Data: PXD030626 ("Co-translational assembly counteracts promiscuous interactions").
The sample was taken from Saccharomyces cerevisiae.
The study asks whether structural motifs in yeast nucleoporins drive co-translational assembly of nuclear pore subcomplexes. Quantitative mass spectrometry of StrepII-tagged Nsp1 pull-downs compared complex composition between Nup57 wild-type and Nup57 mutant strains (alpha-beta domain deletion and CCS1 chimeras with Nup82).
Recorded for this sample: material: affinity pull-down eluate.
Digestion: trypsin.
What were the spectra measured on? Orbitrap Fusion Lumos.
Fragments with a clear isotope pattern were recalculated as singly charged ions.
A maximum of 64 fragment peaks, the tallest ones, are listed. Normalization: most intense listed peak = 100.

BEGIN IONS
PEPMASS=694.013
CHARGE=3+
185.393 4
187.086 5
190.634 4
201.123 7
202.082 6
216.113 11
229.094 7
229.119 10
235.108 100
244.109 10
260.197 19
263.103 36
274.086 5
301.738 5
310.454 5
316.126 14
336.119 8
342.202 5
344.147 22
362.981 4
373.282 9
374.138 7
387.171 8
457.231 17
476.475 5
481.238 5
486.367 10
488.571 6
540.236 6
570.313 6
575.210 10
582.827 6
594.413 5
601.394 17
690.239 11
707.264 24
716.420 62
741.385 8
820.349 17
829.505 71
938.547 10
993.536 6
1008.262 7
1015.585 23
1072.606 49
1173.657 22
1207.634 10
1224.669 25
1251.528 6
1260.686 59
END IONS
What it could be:
1) DFESNNISTGWLDDLILK (confident, 99%)
Formula: C93H142N22O32 | Share of listed intensity explained: 81% | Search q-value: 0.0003 | From protein: Acetyl-CoA carboxylase, mitochondrial (HFA1, P32874) | Protein's organism: Saccharomyces cerevisiae | Measured neutral mass: 2079.017 Da
Marked peaks: {"a2": 235.108, "y7": 829.505, "y6": 716.420, "y11": 1260.686, "y9": 1072.606, "b2": 263.103, "b6": 707.264, "y8": 1015.585, "int(LDD)": 344.147, "y10": 1173.657, "y2": 260.197, "int(LDDL)": 457.231, "y5": 601.394, "b7": 820.349, "int(SNN)": 316.126, "b6-NH3": 690.239, "int(GW-CO)": 216.113, "int(GW)": 244.109, "y4": 486.367, "int(LD)": 229.119, "b5-H2O": 575.210, "y3": 373.282, "int(IS)": 201.123, "int(NN)": 229.094, "b3-H2O": 374.138, "int(SN)": 202.082, "b11": 1251.528, "int(DLI)": 342.202}